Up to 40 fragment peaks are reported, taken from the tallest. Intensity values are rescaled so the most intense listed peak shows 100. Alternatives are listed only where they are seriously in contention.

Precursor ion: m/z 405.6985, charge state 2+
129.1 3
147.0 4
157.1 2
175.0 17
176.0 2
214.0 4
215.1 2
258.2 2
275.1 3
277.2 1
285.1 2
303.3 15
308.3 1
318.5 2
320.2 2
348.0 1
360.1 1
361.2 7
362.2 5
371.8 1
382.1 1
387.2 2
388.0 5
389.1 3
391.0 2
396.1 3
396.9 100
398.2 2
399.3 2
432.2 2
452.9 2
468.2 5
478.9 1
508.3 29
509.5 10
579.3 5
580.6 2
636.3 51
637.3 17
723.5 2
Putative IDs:
- SSGRM(ox)TR [0.95]
Mods: oxidation on M5
Formula: C29H55N13O12S
Monoisotopic mass: 809.3814 Da
Intensity explained: 63%
Bond coverage: 3 of 6
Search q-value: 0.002
Protein's organism: Drosophila melanogaster
Observed mass: 809.382 Da
Cleavage: one end was not made by the enzyme
Interpreted peaks: 579.3 (y(4)+), 636.3 (y(5)+), 388.0 (b(4)+), 214.0 (b(3)-H2O+), 147.0 (a(2)+), 175.0 (b(2)+ or y(1)+), 396.9 (precursor-H2O++), 637.3 (y(5)+ iso1)

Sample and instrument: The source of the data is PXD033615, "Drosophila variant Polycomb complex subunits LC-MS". organism=Drosophila melanogaster. Sample conditions: material: embryo nuclear extract; time: 12 to 24 h embryos; treatment: bait Jarid2; genotype: BioTAP-tagged transgenic line; method: BioTAP-XL affinity purification. Digestion of the proteins employed trypsin. Fragmented by CID. Low-resolution MS/MS; allow 0.5 m/z on fragment masses.